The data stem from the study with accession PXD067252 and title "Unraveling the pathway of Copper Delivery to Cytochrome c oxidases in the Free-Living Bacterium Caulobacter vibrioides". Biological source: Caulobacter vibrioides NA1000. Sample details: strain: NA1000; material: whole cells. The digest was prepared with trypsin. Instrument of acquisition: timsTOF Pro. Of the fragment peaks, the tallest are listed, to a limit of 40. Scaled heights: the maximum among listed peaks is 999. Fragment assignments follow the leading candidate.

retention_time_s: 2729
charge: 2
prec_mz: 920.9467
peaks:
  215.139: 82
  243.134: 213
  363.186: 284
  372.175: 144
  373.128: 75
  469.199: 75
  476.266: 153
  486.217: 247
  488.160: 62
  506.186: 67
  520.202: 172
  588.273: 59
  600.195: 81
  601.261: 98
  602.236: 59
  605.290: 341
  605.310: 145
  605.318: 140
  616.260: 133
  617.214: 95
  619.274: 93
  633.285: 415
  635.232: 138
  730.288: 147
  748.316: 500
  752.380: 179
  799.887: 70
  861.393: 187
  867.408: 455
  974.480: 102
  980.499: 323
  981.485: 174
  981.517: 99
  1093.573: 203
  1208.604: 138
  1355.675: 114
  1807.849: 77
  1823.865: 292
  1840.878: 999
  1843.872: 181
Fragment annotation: a2 = 215.139; b2 = 243.134; y3 = 363.186; b3 = 372.175; b4-NH3 = 469.199; y4 = 476.266; b4 = 486.217; internal-ENFD = 506.186; internal-EENF = 520.202; a5 = 605.290; y5 = 605.318; b5-NH3 = 616.260; b5 = 633.285; b6 = 748.316; y6 = 752.380; y13^2+ = 799.887; b7 = 861.393; y7 = 867.408; b8 = 974.480; y8 = 980.499; y9 = 1093.573; y10 = 1208.604; y11 = 1355.675; precursor = 1840.878
Putative peptide: IEENFDILDFELSEK - 0.99
Modified residues: none
Mass error: +0.6 ppm
Intensity explained: 75%
Backbone bonds with an ion: 11 of 14
Source protein: 2,5-diketo-D-gluconic acid reductase (CCNA_03541, A0A0H3CDD0)
Location: 237-251
Protein's organism: Caulobacter vibrioides
Measured neutral mass: 1839.879 Da
Order taken from the database: I1-E2, S13-K15